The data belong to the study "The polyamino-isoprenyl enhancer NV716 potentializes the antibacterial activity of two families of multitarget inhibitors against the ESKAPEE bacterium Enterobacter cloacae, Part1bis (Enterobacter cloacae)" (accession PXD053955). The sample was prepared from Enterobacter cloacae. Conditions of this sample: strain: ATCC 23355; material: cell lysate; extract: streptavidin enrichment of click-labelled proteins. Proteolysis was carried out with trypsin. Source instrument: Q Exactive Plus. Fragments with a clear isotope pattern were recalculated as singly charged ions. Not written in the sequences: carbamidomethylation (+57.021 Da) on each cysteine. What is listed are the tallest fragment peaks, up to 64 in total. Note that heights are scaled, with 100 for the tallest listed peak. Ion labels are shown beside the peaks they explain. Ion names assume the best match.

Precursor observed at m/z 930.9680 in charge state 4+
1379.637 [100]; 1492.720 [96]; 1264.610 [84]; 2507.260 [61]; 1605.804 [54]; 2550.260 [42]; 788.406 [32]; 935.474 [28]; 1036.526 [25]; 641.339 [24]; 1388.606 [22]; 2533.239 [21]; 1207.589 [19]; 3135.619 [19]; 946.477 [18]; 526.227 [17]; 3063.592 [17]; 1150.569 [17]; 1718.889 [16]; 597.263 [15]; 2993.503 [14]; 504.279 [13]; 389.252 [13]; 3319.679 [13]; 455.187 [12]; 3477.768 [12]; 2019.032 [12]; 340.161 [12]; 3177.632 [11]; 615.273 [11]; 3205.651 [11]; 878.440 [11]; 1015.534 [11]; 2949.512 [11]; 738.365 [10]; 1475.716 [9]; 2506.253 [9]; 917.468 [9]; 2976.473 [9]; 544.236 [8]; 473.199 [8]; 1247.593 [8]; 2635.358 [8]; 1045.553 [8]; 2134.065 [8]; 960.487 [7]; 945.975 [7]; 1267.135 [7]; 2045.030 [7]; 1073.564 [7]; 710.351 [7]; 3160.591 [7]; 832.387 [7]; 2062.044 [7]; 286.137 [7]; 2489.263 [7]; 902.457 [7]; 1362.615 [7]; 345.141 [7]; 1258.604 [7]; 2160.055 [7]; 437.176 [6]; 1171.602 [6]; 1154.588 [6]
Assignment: no reliable match
Neutral mass: 3719.843 Da